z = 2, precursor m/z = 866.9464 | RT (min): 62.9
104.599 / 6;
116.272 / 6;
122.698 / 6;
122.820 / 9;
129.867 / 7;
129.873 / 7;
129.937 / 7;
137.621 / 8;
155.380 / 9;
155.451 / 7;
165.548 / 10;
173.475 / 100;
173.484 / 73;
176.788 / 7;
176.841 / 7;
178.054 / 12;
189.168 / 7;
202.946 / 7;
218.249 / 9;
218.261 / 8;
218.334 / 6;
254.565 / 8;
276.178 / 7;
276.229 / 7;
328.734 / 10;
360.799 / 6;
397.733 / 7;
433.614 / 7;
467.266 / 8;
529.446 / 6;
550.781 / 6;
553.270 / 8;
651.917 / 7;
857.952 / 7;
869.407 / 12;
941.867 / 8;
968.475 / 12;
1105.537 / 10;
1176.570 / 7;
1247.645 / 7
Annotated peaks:
869.407	y7
968.475	y8 +V
1105.537	y9 +H
553.270	y9^2
1176.570	y10 +A
857.952	precursor-H2O^2
Call: GITIATAHVEYETATR (prob. 90%)
Modified residues: none | Theoretical neutral mass: 1731.8792 Da | Error: -0.5 ppm | Matched intensity: 12% | Bonds covered: 4 of 15 | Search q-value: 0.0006 | Species: Nitratidesulfovibrio vulgaris | Precursor neutral mass: 1731.878 Da | Order not fixed by the main ion series: G1-T6, E10-R16

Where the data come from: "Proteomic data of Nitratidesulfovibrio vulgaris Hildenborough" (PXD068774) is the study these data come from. The biological material was derived from Nitratidesulfovibrio vulgaris str. Hildenborough. Conditions of this sample: strain: Hildenborough DSM 644; material: whole cell pellet; treatment: no sulfamethoxazole; dose: 0 µM; medium: hydrogen, acetate, sulfate; time: day 31, late stationary phase; extract: tryptic digest of crude extract. Protein cleavage by trypsin. Spectra were recorded on Orbitrap Fusion using HCD fragmentation.